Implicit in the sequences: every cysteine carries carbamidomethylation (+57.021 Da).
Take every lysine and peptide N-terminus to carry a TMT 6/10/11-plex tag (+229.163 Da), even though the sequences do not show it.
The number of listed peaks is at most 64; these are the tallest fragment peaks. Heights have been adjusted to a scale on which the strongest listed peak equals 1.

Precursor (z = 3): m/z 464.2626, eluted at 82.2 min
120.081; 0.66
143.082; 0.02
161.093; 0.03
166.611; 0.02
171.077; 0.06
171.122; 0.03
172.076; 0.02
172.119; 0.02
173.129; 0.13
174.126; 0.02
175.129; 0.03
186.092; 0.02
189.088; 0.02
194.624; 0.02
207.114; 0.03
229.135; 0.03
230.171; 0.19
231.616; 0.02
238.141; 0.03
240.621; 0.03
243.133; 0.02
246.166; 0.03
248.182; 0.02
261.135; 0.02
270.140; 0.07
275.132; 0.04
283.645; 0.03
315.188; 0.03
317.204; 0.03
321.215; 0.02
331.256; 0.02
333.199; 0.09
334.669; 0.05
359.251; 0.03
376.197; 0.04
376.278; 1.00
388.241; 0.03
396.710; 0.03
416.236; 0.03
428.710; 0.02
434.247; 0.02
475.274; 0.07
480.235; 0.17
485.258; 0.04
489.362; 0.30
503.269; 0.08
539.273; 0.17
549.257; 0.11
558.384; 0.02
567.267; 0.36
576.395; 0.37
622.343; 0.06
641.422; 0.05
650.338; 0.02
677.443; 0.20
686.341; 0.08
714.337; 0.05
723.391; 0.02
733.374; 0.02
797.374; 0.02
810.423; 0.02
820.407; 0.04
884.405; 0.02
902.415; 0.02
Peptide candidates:
1) SM(diox)SFTSIK (90%)
Formula: C55[13C]8H105N11[15N]2O19S | Monoisotopic mass: 1389.7579 Da | Share of listed intensity explained: 72% | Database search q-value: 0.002 | Protein: Putative cell wall binding repeat 2-containing protein (Dhaf_4483, B8FWI6) | Protein positions: 873-880 | Species: Desulfitobacterium hafniense | Residues whose order the peaks leave open: none
Fragment annotation:
y1 376.278
y2 489.362
y3 576.395
y4 677.443
b1 317.204
b2 480.235
b3 567.267
b4 714.337
b6 902.415
y1-NH3 359.251
y3-H2O 558.384
b3-H2O 549.257
b5-H2O 797.374
b6-H2O 884.405
a3 539.273
a4 686.341
int. TS-CO 161.093
int. TS-H2O 171.077
int. TS 189.088
imm F 120.081
cleaved tag 230.171

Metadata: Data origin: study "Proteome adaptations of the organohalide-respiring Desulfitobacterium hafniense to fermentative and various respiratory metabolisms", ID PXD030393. Organism: Desulfitobacterium hafniense DCB-2. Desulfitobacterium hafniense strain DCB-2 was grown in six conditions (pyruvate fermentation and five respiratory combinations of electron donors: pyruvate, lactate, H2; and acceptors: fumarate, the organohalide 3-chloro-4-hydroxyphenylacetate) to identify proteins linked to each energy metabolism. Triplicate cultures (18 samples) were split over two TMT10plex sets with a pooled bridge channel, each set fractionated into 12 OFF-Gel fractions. The digestion used trypsin. MS instrument: Orbitrap Fusion Lumos | fragmentation: HCD.